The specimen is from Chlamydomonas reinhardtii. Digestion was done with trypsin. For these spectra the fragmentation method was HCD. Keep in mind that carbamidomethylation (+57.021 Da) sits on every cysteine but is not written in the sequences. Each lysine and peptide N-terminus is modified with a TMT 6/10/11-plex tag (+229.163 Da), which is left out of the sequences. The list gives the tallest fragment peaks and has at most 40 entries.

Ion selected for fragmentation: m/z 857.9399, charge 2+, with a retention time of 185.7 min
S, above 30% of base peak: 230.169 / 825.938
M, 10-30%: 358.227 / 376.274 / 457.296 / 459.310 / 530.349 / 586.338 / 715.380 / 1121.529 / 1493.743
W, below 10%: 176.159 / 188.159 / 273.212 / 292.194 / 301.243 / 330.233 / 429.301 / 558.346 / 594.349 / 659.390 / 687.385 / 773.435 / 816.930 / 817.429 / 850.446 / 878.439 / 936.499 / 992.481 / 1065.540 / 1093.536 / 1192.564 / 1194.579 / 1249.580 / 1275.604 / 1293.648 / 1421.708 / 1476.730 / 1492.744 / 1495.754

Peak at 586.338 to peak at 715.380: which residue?
Difference 129.042, in line with glutamate (E) (residue mass 129.043).

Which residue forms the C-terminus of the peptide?
The residue is lysine (K).

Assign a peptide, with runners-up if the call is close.
#1 QVEEYNEAM[Oxidation]K (secure, 99%)

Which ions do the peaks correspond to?
* 230.169 = tag ion
* 330.233 = a1
* 358.227 = b1
* 376.274 = y1
* 429.301 = a2
* 457.296 = b2
* 459.310 = y2-64
* 530.349 = y3-64
* 558.346 = a3
* 586.338 = b3
* 594.349 = y3
* 659.390 = y4-64
* 687.385 = a4
* 715.380 = b4
* 773.435 = y5-64
* 825.938 = precursor-64(2+)
* 850.446 = a5
* 878.439 = b5
* 936.499 = y6-64
* 992.481 = b6
* 1065.540 = y7-64
* 1093.536 = a7
* 1121.529 = b7
* 1192.564 = b8
* 1194.579 = y8-64
* 1275.604 = b9-64
* 1293.648 = y9-64

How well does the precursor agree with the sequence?
That is an error of +0.2 ppm, since the calculated m/z is 857.9397.

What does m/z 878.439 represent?
The ion b5 gives the peak at m/z 878.439; it corresponds to the first 5 residues (QVEEY), charge 1+.